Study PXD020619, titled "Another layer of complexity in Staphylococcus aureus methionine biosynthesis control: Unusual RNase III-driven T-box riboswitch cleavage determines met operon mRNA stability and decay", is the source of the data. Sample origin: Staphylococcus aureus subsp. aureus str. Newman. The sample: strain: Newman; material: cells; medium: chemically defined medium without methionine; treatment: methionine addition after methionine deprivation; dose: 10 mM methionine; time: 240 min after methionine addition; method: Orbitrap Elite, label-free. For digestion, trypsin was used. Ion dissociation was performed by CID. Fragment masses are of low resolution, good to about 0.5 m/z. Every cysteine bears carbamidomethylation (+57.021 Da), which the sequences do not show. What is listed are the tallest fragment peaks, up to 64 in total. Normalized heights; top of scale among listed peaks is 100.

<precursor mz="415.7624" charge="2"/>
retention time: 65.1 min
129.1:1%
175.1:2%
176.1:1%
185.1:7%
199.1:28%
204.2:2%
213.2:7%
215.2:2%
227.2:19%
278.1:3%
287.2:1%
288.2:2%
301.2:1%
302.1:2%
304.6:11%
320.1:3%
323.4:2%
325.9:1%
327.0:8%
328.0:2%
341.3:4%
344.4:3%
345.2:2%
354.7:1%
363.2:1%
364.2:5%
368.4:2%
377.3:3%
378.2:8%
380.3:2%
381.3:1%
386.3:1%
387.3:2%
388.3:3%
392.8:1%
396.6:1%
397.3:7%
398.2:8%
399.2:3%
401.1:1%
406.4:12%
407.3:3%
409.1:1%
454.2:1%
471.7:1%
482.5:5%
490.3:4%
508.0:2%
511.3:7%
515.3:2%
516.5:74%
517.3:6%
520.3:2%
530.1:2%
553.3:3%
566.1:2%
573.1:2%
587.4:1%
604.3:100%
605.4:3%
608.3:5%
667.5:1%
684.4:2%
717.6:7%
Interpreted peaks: 199.1 = a2 | 227.2 = b2 | 278.1 = y2 | 341.3 = b3 | 377.3 = y3 | 406.4 = prec-H2O^2 | 490.3 = y4 | 553.3 = b5 | 604.3 = y5 | 605.4 = y5+i | 717.6 = y6
Call: LINLVMK, 0.99
Molecular formula: C38H71N9O9S
Monoisotopic mass: 829.5095 Da
Intensity explained: 45%
Bonds covered: 5 of 6
Neutral mass: 829.510 Da